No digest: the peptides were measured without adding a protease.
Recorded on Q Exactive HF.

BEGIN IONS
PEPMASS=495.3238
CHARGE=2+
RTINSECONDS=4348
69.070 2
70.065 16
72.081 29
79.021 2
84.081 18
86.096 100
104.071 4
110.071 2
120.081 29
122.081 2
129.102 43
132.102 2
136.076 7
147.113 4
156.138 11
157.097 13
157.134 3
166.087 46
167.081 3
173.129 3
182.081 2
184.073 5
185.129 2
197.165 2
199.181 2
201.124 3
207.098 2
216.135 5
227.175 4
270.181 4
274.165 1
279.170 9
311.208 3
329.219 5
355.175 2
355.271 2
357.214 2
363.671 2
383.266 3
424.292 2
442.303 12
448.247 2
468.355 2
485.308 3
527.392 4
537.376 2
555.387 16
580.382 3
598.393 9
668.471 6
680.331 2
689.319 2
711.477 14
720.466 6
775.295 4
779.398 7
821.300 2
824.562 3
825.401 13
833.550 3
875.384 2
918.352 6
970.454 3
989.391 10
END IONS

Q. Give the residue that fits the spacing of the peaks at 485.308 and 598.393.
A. The spacing of 113.085 matches leucine or isoleucine (L/I), whose residue mass is 113.084.

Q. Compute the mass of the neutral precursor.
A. Using (m/z − 1.00728) × 2, the mass is 988.633 Da.

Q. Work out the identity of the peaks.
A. {"Imm-V": 72.08, "Imm-K-NH3": 84.08, "Imm-L/I": 86.10, "Imm-F": 120.08, "a2+": 129.10, "b2+": 157.10, "y1+": 166.09, "int(IS-CO)": 173.13, "int(II-CO)": 199.18, "int(IS)": 201.12, "int(SK)": 216.14, "int(II)": 227.18, "b3+": 270.18, "y2+": 279.17, "a4+": 329.22, "int(KII)": 355.27, "b4+": 357.21, "int(ISKI)": 442.30, "int(KIII)": 468.36, "b5+": 485.31, "b6-H2O+": 580.38, "b6+": 598.39, "b7+": 711.48, "y6+": 720.47, "b8+": 824.56, "y7+": 833.55}

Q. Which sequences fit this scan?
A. GVISKIIIF (almost certain)